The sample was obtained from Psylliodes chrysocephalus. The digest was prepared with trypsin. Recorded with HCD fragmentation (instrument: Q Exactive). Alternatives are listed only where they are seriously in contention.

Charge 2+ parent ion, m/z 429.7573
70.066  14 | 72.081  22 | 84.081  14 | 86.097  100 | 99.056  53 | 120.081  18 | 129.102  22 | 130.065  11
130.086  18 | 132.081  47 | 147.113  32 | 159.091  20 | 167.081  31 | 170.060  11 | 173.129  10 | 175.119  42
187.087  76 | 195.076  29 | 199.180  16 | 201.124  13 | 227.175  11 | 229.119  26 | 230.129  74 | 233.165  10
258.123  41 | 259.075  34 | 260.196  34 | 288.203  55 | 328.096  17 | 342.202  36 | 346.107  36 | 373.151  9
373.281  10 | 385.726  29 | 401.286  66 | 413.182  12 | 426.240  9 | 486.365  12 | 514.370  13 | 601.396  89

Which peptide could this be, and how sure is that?
1. AWDLLLK [0.99]

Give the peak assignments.
immonium K-NH3 84.08; immonium L/I 86.10; y1-H2O+ 129.10; y1-NH3+ 130.09; y1+ 147.11; immonium W 159.09; a2+ 230.13; b2+ 258.12; y2+ 260.20; internal DLL 342.20; b3+ 373.15; y3+ 373.28; y6-NH3++ 385.73; y4+ 486.37; y5+ 601.40